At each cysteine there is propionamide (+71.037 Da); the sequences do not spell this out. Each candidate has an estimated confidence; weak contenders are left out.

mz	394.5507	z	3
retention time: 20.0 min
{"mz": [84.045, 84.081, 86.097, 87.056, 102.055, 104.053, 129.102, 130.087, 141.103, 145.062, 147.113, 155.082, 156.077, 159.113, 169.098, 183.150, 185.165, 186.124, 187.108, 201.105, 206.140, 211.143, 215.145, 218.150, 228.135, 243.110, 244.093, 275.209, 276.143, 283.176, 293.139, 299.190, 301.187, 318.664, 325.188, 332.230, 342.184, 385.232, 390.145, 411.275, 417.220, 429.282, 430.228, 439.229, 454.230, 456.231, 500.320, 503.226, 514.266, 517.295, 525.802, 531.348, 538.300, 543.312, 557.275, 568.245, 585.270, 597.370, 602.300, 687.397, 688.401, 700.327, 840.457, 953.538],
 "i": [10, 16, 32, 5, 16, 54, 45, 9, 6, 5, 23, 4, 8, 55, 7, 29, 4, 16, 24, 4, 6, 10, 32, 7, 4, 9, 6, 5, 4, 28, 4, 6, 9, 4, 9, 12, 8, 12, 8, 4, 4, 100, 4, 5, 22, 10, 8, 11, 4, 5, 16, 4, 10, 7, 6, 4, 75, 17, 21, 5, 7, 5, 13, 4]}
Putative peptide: MPINEPAPGKK [99%]
PTMs: none; Calculated monoisotopic mass: 1180.6274 Da; Error: +2.4 ppm; Protein match: 4-hydroxyphenylpyruvate dioxygenase (HPD, Q5EA20); Species: Bos taurus; Residues whose order the peaks leave open: none
Annotation: y1 147.11 | y2 275.21 | y3 332.23 | y4 429.28 | y4++ 215.15 | y5 500.32 | y6 597.37 | y6++ 299.19 | y8 840.46 | y9 953.54 | y10++ 525.80 | b3 342.18 | b4 456.23 | b5 585.27 | y1-H2O 129.10 | y1-NH3 130.09 | y4-H2O 411.28 | y10-NH3++ 517.30 | b5-NH3 568.25 | a2 201.11 | a5 557.28 | PA-CO internal 141.10 | PG internal 155.08 | PA internal 169.10 | PI-CO internal 183.15 | GK internal 186.12 | PI internal 211.14 | IN internal 228.14 | NE internal 244.09 | PGK internal 283.18 | PIN internal 325.19 | PINE internal 454.23 | E-H2O immonium 84.05 | K-NH3 immonium 84.08 | L/I immonium 86.10 | N immonium 87.06 | E immonium 102.06 | M immonium 104.05

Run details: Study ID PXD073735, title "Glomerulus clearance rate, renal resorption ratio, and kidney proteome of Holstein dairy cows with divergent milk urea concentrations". The sample under study is from Bos taurus. Recorded for this sample: strain: German Holstein; material: kidney cortex and medulla; medium: total mixed ration, 15% crude protein. Digested with trypsin. Instrument: Q Exactive HF.